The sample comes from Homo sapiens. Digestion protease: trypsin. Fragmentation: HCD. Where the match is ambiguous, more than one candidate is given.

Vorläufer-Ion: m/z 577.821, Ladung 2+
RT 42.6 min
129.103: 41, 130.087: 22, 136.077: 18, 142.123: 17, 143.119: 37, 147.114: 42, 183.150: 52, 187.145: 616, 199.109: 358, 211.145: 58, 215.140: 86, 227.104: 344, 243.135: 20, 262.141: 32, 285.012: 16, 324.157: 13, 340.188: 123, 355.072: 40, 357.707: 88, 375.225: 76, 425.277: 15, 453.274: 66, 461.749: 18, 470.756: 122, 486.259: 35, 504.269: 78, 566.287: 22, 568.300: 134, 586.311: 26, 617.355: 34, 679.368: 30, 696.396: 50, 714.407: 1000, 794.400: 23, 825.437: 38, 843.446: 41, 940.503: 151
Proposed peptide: TLPEPLELDK
Reliability: confident
Chemical formula: C52H87N11O18
Calculated mass: 1153.6231 Da
Matched intensity: 95%
Cleavages seen: 8 of 9
From protein: Protein argonaute-3 (AGO3, Q9H9G7)
Position in protein: 144-153
Stretches of unproven order: T1-L2
Peak assignments: 714.407: y6, 187.145: a2, 199.109: internal PE-CO, 227.104: internal PE, 940.503: y8, 568.300: internal PLELD, 340.188: internal LPE, 470.756: y8²⁺, 357.707: y6²⁺, 215.140: b2, 504.269: y4, 375.225: y3, 453.274: internal PLEL, 211.145: internal LP, 183.150: internal LP-CO, 696.396: y6-H2O, 147.114: y1, 129.103: y1-H2O, 843.446: y7, 825.437: y7-H2O, 486.259: y4-H2O, 617.355: y5, 262.141: y2, 679.368: internal PEPLEL, 130.087: y1-NH3, 566.287: internal PEPLE, 243.135: internal LE, 461.749: y8-H2O²⁺, 324.157: internal PEP